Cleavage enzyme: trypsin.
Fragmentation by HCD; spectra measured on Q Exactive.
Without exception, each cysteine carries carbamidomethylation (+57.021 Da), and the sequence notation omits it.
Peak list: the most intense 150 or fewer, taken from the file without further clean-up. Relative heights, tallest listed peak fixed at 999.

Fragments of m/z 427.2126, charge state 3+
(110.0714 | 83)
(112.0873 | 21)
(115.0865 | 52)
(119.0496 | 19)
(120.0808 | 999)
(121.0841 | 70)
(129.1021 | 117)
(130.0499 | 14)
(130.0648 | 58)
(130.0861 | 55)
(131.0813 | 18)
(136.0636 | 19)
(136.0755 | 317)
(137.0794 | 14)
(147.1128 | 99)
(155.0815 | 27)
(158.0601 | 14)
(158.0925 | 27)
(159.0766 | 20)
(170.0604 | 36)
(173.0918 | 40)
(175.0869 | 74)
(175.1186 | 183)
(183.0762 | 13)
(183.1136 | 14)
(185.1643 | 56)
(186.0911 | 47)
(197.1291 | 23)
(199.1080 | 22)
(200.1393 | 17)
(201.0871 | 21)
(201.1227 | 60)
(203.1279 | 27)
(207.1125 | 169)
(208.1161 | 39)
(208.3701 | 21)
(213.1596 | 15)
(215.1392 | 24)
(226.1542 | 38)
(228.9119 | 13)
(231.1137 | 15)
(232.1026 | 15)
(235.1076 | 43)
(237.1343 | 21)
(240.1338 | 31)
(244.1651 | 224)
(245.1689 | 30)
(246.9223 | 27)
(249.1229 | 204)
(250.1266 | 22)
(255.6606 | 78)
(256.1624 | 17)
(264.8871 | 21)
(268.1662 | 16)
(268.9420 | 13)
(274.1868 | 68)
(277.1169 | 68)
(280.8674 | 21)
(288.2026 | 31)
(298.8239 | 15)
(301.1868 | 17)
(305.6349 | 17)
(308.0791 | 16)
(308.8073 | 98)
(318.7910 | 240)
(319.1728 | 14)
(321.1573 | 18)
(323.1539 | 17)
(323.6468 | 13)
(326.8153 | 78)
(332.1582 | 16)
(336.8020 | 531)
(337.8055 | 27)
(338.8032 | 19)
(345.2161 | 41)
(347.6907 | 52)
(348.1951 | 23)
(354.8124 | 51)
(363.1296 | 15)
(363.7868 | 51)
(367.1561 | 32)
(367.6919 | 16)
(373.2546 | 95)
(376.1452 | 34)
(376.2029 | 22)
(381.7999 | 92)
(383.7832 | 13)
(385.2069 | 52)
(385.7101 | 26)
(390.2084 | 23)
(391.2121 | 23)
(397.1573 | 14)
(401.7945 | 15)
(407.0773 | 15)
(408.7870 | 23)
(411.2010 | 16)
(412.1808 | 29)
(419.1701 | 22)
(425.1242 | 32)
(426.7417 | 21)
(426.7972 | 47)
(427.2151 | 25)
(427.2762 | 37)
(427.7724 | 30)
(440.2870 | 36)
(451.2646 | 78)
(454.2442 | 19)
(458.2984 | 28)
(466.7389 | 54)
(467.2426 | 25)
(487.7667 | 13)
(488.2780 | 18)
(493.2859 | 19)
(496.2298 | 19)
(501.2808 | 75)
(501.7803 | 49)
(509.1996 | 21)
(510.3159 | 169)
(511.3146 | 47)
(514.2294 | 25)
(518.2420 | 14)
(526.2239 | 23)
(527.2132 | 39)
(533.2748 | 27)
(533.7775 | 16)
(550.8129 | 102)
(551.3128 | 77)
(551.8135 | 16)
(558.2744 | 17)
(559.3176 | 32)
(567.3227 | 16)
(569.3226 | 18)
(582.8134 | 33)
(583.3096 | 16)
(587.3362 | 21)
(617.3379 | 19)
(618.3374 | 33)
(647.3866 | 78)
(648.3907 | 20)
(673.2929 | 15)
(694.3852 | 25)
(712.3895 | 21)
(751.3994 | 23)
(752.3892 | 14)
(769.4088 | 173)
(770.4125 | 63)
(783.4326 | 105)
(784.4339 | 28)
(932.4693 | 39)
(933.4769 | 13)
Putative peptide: FEAYGW[+15.9949]HVVR, probability 90%
Modified residues: oxidation on W6
Elemental formula: C61H82N16O15
Calculated mass: 1278.6146 Da
Precursor error: +1.1 ppm
Fragment assignments: 120.08 -> imm F, 136.08 -> imm Y, 249.12 -> a2, 175.12 -> y1, 769.41 -> y6, 510.32 -> y4, 373.25 -> y3, 110.07 -> imm H, 255.66 -> y4^2, 121.08 -> imm F M+1, 274.19 -> y2, 277.12 -> b2, 770.41 -> y6 M+1, 466.74 -> y7^2, 385.21 -> y6^2, 511.31 -> y4 M+1, 932.47 -> y7, 158.09 -> y1-NH3, 385.71 -> y6^2 M+1, 467.24 -> y7^2 M+1, 250.13 -> a2 M+1, 712.39 -> y5, 112.09 -> imm R-NH3, 493.29 -> y4-NH3, 496.23 -> int GW[+15.9949]HV, 256.16 -> y4^2 M+1, 137.08 -> imm Y M+1, 752.39 -> y6-NH3, 933.48 -> y7 M+1